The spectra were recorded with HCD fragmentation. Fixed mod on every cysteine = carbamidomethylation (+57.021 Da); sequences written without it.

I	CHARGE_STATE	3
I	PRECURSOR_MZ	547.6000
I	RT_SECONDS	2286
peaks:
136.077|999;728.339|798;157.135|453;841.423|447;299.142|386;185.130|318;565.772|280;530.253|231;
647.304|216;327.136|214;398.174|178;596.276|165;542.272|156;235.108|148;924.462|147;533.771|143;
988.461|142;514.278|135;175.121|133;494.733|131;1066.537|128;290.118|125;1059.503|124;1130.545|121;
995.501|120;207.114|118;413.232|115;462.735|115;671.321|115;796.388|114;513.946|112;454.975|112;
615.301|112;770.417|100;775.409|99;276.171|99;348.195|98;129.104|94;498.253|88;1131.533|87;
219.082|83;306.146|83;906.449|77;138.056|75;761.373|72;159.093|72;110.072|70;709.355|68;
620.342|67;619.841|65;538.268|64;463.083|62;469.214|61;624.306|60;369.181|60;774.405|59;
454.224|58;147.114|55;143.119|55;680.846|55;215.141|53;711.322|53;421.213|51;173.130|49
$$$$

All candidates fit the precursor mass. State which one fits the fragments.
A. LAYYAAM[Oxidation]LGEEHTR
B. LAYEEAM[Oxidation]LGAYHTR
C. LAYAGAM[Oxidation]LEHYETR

Select A (LAYYAAM[Oxidation]LGEEHTR).

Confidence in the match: 0.99
Labelled peaks:
y1	175.121
y2	276.171
y3	413.232
y4	542.272
y5	671.321
y6	728.339
y7	841.423
y7 2+	421.213
y8	988.461
y8 2+	494.733
y9	1059.503
y9 2+	530.253
y10	1130.545
y10 2+	565.772
y11 2+	647.304
b2	185.130
b3	348.195
y8-CH4SO	924.462
y8-CH4SO 2+	462.735
y9-CH4SO	995.501
y9-CH4SO 2+	498.253
y10-CH4SO	1066.537
y10-CH4SO 2+	533.771
y11-CH4SO 2+	615.301
a2	157.135
internal AY-CO	207.114
internal AM[Oxidation]	219.082
internal AY	235.108
internal AAM[Oxidation]	290.118
internal YY-CO	299.142
internal YAA	306.146
internal YY	327.136
internal AYY	398.174
internal AYYA	469.214
imm. H	110.072
imm. Y	136.077